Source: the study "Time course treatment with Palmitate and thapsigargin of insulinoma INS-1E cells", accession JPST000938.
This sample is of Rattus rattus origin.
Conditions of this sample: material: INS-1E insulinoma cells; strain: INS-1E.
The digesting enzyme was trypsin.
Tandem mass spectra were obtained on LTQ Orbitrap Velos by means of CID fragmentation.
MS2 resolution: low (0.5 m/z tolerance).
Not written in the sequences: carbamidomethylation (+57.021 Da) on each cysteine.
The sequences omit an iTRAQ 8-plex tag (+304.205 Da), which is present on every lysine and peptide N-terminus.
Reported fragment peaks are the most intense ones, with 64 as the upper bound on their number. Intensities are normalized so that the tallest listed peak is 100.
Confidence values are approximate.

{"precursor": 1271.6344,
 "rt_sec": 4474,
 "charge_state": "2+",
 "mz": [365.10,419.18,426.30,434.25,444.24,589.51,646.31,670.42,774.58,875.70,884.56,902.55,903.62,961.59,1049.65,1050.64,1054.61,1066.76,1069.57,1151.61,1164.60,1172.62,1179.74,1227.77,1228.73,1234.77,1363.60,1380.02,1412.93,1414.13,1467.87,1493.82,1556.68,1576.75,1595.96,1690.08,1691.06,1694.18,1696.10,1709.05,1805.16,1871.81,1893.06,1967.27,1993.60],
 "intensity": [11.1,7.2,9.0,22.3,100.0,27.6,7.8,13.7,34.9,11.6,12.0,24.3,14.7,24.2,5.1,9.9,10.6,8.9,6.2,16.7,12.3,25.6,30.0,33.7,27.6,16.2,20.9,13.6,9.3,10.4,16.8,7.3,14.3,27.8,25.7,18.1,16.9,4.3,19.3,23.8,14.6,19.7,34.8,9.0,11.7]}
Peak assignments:
- y4, 444.24
- y10, 1164.60
- y13 +AGA, 1363.60
- b1 +E, 434.25
- b3 +VL, 646.31
- b4 +Q, 774.58
- b6 +EY, 1066.76
- b7 +I, 1179.74
- b11, 1493.82
- y4-H2O, 426.30
- y6-H2O, 670.42
- b12-H2O, 1576.75
- b13-H2O, 1690.08
- a5, 875.70
- a7, 1151.61
- b13-H2O 13C, 1691.06
Rank 1: EVLQEYIAGADTIM(ox)EDPATR [90%]
Molecular formula: C102[13C]7H176N27[15N]O39S; Monoisotopic mass: 2541.2575 Da; Precursor mass error: -1.3 ppm; Measured neutral mass: 2541.254 Da; Order not shown by the fragments: V2-L3, E5-Y6, A8-A10, T12-D16, P17-R20